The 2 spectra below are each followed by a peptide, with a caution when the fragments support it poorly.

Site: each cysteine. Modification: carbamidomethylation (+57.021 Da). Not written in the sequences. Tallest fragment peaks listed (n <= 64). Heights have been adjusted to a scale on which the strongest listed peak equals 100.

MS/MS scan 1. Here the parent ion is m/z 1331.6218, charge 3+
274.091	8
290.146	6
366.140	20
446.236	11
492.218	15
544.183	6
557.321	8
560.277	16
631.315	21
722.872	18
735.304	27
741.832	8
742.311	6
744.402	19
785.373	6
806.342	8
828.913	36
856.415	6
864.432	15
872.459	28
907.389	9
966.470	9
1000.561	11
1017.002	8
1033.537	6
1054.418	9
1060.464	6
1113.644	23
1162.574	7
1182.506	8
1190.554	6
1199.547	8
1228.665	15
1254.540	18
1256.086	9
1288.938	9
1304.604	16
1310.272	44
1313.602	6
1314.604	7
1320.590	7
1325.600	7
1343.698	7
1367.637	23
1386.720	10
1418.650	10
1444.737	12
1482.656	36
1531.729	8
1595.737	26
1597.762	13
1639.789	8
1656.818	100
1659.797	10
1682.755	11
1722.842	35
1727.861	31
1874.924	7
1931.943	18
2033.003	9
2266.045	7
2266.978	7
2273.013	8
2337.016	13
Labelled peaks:
ion	m/z
y2+ +DR	290.146
y4+ +GV	446.236
y5+ +N	560.277
y6+ +A	631.315
y7+ +L	744.402
y8+ +Q	872.459
y9+ +K	1000.561
y10+ +L	1113.644
y10++	557.321
y11+ +D	1228.665
y12+ +D	1343.698
y13+ +T	1444.737
y13++	722.872
y15+ +PD	1656.818
y15++	828.913
y16+ +A	1727.861
y16++	864.432
y17+ +F	1874.924
y18+ +G	1931.943
y18++	966.470
y19+ +T	2033.003
y19++	1017.002
y22++ +SMM(ox)	1199.547
y23++ +I	1256.086
y24++ +D	1313.602
b4+	492.218
b6+ +QD	735.304
b7+ +A	806.342
b8+ +T	907.389
b9+ +M(ox)	1054.418
b11+ +SI	1254.540
b12+ +L	1367.637
b13+ +D	1482.656
b13++	741.832
b14+ +I	1595.737
b15+ +S	1682.755
b21+	2337.016
y15-NH3+	1639.789
y22-H2O++	1190.554
y24-H2O++	1304.604
b13-CH4SO+	1418.650
b14-CH4SO+	1531.729
b21-CH4SO+	2273.013
Ranked matches:
* YRGDQDATM(ox)SILDISMM(ox)TGFAPDTDDLKQLANGVDR [50%]
* YRGDQDATM(ox)SILDISM(ox)MTGFAPDTDDLKQLANGVDR [45%]

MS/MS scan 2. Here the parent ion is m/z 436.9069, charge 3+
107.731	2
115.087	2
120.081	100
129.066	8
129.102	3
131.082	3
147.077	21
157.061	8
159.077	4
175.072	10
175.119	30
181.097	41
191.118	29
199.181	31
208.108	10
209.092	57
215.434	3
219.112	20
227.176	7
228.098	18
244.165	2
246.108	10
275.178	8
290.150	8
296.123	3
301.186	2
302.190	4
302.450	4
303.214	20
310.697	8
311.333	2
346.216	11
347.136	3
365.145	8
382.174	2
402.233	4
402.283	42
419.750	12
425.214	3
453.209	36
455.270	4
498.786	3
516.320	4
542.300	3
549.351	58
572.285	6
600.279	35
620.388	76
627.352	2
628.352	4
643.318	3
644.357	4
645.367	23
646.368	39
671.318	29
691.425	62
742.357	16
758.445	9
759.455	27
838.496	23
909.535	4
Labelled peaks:
ion	m/z
y1+ +R	175.119
y2+ +K	303.214
y3+ +V	402.283
y4+ +F	549.351
y4++	275.178
y5+ +A	620.388
y5++	310.697
y6+ +A	691.425
y6++	346.216
y7+ +F	838.496
y7++	419.750
y8+ +A	909.535
y8++	455.270
y9++ +S	498.786
y10++ +S	542.300
b2-H2O+	208.108
b2-NH3+	209.092
b3-NH3+	296.123
b4-H2O+	382.174
b5-H2O+	453.209
b6-H2O+	600.279
b7-H2O+	671.318
b8-H2O+	742.357
int. SA-CO	131.082
int. SS-CO	147.077
int. SS-H2O	157.061
int. SA	159.077
int. SS	175.072
int. AF-CO	191.118
int. AF	219.112
int. SSA-H2O	228.098
int. SSA	246.108
int. AFA	290.150
immonium F	120.081
Ranked matches:
* QPSSAFAAFVKR [99%]

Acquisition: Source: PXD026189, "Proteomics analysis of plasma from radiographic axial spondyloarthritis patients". Origin (species): Homo sapiens. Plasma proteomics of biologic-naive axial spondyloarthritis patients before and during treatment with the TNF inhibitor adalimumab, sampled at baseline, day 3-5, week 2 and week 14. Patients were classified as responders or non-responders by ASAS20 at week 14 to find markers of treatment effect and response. Cleaved with trypsin. MS used: Q Exactive HF.